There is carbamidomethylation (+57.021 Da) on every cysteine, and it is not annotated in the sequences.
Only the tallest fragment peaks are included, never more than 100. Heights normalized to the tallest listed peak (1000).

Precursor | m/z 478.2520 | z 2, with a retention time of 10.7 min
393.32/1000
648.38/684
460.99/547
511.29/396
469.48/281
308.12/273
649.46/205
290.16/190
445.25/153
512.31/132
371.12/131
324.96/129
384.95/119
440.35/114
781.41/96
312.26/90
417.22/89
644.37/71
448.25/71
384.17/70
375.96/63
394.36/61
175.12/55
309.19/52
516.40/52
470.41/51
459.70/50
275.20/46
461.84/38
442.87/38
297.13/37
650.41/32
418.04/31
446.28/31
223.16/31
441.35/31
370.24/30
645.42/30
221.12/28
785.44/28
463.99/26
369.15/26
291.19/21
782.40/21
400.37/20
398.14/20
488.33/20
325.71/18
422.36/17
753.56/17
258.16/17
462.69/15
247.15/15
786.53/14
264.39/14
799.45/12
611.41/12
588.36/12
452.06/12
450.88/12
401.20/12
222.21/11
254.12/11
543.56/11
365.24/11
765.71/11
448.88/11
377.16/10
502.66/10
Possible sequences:
- AVHHAQHR	99%
Formula: C40H62N18O10 | Calculated mass: 954.4896 Da | Precursor mass error: -0.2 ppm | Explained intensity: 67% | Cleavages seen: 7 of 7 | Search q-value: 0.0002 | Taxon: Mycobacterium tuberculosis | Observed mass: 954.489 Da
Ion assignments: {"175.12": "y1", "290.16": "b3-H2O", "308.12": "b3", "312.26": "y2", "324.96": "y5(2+)", "393.32": "y6(2+)", "440.35": "y3", "441.35": "y3 13C", "442.87": "y7(2+)", "445.25": "b4", "446.28": "b4 13C", "469.48": "p-H2O(2+)", "511.29": "y4", "512.31": "y4 13C", "516.40": "b5", "644.37": "b6", "645.42": "b6 13C", "648.38": "y5", "649.46": "y5 13C", "781.41": "b7", "782.40": "b7 13C", "785.44": "y6", "786.53": "y6 13C"}

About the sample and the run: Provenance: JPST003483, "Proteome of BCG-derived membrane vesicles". The sample was obtained from Mycobacterium tuberculosis variant bovis BCG. Vesicle proteins (10 µg) separated by 12% SDS-PAGE, Coomassie stained, 4 gel pieces per lane excised, reduced, alkylated, trypsin in-gel digested; nanoLC-MS/MS on Orbitrap Velos Pro with Advance UHPLC. The sample: strain: BCG; material: membrane vesicles; extract: SDS-PAGE in-gel tryptic digest. Enzymatic digestion was performed using trypsin. Tandem mass spectra were obtained on LTQ Orbitrap Velos Pro. Expect fragment mass errors of up to 0.5 m/z.